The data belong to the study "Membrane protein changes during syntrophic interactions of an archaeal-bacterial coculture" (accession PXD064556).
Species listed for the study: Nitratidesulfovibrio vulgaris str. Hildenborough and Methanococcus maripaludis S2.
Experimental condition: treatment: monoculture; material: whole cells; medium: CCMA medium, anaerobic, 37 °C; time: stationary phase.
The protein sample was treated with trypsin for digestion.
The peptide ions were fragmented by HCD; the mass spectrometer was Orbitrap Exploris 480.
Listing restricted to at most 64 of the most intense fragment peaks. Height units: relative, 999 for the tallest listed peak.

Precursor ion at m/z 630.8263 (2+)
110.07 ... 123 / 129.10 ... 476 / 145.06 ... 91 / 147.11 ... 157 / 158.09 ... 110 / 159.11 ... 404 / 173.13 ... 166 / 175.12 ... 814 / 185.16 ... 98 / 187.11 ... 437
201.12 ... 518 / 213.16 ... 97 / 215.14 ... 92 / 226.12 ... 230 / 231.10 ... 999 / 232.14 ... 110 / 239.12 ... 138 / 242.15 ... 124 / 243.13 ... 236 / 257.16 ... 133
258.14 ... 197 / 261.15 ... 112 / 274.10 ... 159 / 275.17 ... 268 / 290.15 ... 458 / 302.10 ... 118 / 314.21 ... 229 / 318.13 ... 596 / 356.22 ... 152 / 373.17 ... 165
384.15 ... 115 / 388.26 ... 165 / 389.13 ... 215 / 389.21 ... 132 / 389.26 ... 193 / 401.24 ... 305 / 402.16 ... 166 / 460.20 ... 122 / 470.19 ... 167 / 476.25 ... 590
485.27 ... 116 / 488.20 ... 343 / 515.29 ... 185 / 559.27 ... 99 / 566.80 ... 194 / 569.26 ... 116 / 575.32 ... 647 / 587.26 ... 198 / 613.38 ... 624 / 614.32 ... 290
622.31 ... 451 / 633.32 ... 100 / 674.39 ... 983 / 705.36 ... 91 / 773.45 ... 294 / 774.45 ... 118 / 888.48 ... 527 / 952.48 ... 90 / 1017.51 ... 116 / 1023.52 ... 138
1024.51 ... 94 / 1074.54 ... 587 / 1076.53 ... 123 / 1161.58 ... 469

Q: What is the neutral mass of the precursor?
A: 1259.638 Da. Working: subtract the proton mass 1.00728 from the m/z, then multiply by 2.

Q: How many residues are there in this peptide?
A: The peptide is 13 residues long.

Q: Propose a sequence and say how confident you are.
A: VSGEDVVVSGANK
P(correct): 99%

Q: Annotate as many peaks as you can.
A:
- 129.10: y1-H2O
- 145.06: SG internal
- 147.11: y1
- 159.11: a2
- 187.11: b2
- 226.12: b3-H2O
- 261.15: y2
- 274.10: SGE internal
- 302.10: GED internal
- 373.17: b4
- 389.13: SGED internal
- 389.21: y4
- 460.20: a5
- 470.19: b5-H2O
- 476.25: y5
- 488.20: b5
- 559.27: a6
- 569.26: b6-H2O
- 575.32: y6
- 587.26: b6
- 622.31: precursor-NH3²⁺
- 674.39: y7
- 773.45: y8
- 888.48: y9
- 1017.51: y10
- 1074.54: y11
- 1161.58: y12

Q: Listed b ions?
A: b2, b4, b5 and b6.

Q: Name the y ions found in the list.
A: y1, y2, y4, y5, y6, y7, y8, y9, y10, y11 and y12.

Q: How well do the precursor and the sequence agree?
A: Computed m/z 630.8251, giving +1.8 ppm error.

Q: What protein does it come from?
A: Large ribosomal subunit protein uL6 (rpl6, Q6LXD7, Methanococcus maripaludis), residues 132 to 144.